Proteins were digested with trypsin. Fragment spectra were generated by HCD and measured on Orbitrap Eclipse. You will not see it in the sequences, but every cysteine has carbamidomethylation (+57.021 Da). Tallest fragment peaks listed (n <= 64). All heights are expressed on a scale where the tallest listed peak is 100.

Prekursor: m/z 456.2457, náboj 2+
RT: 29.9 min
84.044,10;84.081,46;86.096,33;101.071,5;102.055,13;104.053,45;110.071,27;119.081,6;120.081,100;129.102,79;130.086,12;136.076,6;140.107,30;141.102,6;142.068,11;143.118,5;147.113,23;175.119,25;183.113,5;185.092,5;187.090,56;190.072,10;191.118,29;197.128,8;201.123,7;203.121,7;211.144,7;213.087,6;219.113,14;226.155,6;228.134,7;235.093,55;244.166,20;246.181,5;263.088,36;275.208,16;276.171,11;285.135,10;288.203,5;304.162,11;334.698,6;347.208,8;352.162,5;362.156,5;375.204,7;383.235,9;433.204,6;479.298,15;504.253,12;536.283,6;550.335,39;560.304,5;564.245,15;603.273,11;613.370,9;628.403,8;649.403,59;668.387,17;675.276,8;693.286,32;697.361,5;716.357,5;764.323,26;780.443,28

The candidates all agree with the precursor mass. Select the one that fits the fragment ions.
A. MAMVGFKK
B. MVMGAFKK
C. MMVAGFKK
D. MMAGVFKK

Choice C (MMVAGFKK). Matched ions (b and y): 4 for A, 5 for B, 8 for C and 5 for D.

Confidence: 99%
Interpreted peaks: K-NH3 immonium = 84.081 | M immonium = 104.053 | F immonium = 120.081 | y(1)-H2O = 129.102 | y(1)-NH3 = 130.086 | y(1) = 147.113 | internal VAG = 228.134 | a(2) = 235.093 | b(2) = 263.088 | y(2) = 275.208 | b(3) = 362.156 | internal VAGF = 375.204 | y(4) = 479.298 | y(5) = 550.335 | y(6) = 649.403 | y(7) = 780.443
Probably co-isolated: FAEMEER [z=2] - y(1) = 175.119 | b(2) = 219.113 | y(2) = 304.162 | y(3) = 433.204 | y(4) = 564.245 | y(5) = 693.286 | y(6) = 764.323